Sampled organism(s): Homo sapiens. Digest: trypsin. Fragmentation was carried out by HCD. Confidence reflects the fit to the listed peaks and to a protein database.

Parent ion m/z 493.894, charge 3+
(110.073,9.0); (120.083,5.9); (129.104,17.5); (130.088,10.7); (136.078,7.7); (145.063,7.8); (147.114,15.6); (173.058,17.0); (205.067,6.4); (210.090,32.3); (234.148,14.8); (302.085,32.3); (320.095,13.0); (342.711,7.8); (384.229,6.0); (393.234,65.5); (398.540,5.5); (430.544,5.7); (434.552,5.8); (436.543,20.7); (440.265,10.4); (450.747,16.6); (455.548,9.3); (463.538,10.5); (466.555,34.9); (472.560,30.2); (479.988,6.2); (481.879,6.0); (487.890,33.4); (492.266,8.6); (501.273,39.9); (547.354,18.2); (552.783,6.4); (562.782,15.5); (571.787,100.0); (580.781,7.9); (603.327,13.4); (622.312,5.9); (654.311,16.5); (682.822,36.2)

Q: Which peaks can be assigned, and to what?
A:
ion	m/z
y(1) +K	147.114
y(2) +S	234.148
y(5) +SLL	547.354
y(6)^2 +H	342.711
y(7)^2 +T	393.234
y(8)^2 +D	450.747
y(9)^2 +T	501.273
y(1)-H2O	129.104
y(1)-NH3	130.088
y(7)-H2O^2	384.229
y(9)-H2O^2	492.266
b(3)-NH3	302.085
precursor-CH4SO^3	472.560
precursor-H2O^3	487.890
imm(H)	110.073

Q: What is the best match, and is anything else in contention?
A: NGM[Oxidation]C[Carbamidomethyl]TDTHSLLSK (99%)

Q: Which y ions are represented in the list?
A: y1, y2, y5, y6, y7, y8 and y9.

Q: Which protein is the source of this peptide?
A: Ethanolamine-phosphate phospho-lyase (ETNPPL, Q8TBG4), residues 483 to 495.

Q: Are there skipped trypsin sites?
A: No missed sites.